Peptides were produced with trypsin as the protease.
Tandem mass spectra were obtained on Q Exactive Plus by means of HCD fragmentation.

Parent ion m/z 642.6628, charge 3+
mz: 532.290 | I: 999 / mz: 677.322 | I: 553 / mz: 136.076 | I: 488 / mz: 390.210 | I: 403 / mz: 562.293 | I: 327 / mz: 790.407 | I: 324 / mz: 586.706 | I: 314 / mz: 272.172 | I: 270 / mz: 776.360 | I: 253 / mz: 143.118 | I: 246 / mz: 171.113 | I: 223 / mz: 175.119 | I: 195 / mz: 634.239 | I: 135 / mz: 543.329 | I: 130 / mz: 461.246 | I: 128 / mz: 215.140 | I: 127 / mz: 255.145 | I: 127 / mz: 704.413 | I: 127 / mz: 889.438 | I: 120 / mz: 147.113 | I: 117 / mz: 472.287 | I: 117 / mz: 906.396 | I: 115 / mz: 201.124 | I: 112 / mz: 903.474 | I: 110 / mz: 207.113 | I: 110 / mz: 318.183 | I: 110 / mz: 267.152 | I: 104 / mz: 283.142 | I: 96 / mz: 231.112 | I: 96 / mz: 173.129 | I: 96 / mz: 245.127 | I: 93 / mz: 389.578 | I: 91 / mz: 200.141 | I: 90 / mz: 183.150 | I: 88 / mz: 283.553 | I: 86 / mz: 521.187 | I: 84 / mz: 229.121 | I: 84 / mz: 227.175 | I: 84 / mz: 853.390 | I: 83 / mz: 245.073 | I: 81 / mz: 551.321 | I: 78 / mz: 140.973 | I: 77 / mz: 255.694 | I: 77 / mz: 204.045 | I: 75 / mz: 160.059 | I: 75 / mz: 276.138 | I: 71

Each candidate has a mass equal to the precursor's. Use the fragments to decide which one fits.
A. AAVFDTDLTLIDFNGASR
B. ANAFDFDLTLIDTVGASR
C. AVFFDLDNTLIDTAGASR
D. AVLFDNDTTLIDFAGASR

C, AVFFDLDNTLIDTAGASR. The b and y ions that match come to 2 for A, 2 for B, 8 for C and 4 for D.

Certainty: 0.99
Peak annotations:
a2+ 143.118
b2+ 171.113
y1+ 175.119
y2-NH3+ 245.127
b3+ 318.183
y4+ 390.210
y5+ 461.246
y6+ 562.293
y7+ 677.322
y8+ 790.407